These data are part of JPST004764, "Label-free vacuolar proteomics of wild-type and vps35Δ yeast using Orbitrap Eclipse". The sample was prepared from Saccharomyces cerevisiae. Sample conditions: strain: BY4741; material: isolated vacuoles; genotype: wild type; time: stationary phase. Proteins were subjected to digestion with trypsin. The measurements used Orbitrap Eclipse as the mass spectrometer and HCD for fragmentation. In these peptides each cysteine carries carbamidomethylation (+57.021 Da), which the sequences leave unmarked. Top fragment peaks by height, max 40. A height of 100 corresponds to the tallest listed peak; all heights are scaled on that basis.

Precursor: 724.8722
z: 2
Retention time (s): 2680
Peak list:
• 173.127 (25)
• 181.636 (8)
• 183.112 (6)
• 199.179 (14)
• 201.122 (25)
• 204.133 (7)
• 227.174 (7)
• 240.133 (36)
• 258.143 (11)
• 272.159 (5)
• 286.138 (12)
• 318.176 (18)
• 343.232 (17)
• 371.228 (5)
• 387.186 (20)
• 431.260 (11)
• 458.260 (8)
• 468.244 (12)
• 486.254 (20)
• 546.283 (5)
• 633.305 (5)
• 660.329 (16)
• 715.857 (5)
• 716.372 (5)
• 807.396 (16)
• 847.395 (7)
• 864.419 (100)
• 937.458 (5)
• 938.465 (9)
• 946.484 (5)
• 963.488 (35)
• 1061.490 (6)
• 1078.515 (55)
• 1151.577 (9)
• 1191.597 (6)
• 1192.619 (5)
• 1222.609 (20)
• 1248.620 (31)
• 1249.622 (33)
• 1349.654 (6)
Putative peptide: VTGLDVGFNDLNGK
How sure: 0.99
Molecular formula: C63H101N17O22; Calculated monoisotopic mass: 1447.7307 Da; Mass error: -0.6 ppm; Backbone bonds with an ion: 12 of 13; From protein: MAP-homologous protein 1 (MHP1, P43638); Position in protein: 860-873; Precursor neutral mass: 1447.730 Da
Peak identities: 204.13 is y2 | 318.18 is y3 | 431.26 is y4 | 546.28 is y5 | 660.33 is y6 | 807.40 is y7 | 864.42 is y8 | 963.49 is y9 | 1078.52 is y10 | 1191.60 is y11 | 1248.62 is y12 | 1349.65 is y13 | 201.12 is b2 | 258.14 is b3 | 371.23 is b4 | 486.25 is b5 | 847.40 is y8-NH3 | 1061.49 is y10-NH3 | 183.11 is b2-H2O | 240.13 is b3-H2O | 468.24 is b5-H2O | 173.13 is a2 | 343.23 is a4 | 458.26 is a5 | 715.86 is p-H2O++ | 272.16 is int(TGL) | 286.14 is int(GLD) | 387.19 is int(TGLD) | 1249.62 is y12 M+1